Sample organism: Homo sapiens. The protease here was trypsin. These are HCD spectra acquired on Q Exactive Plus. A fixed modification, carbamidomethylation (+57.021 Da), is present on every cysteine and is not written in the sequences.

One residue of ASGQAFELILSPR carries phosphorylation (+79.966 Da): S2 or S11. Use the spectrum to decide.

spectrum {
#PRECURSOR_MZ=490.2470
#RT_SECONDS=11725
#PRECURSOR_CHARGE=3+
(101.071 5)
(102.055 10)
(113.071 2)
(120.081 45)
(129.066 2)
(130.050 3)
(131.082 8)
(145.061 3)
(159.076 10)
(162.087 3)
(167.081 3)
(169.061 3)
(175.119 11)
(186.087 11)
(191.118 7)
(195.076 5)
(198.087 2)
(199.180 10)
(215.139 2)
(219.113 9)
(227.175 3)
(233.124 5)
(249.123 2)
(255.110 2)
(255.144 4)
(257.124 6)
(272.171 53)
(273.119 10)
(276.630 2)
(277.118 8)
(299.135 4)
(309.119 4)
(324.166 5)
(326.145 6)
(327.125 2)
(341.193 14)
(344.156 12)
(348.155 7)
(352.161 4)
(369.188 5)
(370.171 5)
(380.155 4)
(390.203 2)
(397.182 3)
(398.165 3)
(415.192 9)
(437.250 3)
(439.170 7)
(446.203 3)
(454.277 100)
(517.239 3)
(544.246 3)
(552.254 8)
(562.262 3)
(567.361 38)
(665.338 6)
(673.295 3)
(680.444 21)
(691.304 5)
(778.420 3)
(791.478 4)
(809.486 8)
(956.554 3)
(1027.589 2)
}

Fits S11, not S2: b2 at 159.076, b4 at 344.156 and b5 at 415.192. So it is S11: ASGQAFELILS(ph)PR.

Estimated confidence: 99%
Fragment assignments: 175.119: y1 | 272.171: y2 | 439.170: y3 | 552.254: y4 | 276.630: y4²⁺ | 665.338: y5 | 778.420: y6 | 159.076: b2 | 344.156: b4 | 415.192: b5 | 562.262: b6 | 691.304: b7 | 255.144: y2-NH3 | 341.193: y3-H3PO4 | 454.277: y4-H3PO4 | 567.361: y5-H3PO4 | 324.166: y5-H2O²⁺ | 680.444: y6-H3PO4 | 809.486: y7-H3PO4 | 956.554: y8-H3PO4 | 1027.589: y9-H3PO4 | 198.087: b3-H2O | 326.145: b4-H2O | 397.182: b5-H2O | 398.165: b5-NH3 | 544.246: b6-H2O | 673.295: b7-H2O | 131.082: a2 | 145.061: int SG | 186.087: int GQ | 191.118: int AF-CO | 199.180: int LI-CO | 219.113: int AF | 227.175: int LI | 249.123: int FE-CO | 255.110: int SGQ-H2O | 257.124: int GQA | 273.119: int SGQ | 277.118: int FE | 348.155: int AFE | 390.203: int FEL | 101.071: imm Q | 102.055: imm E | 120.081: imm F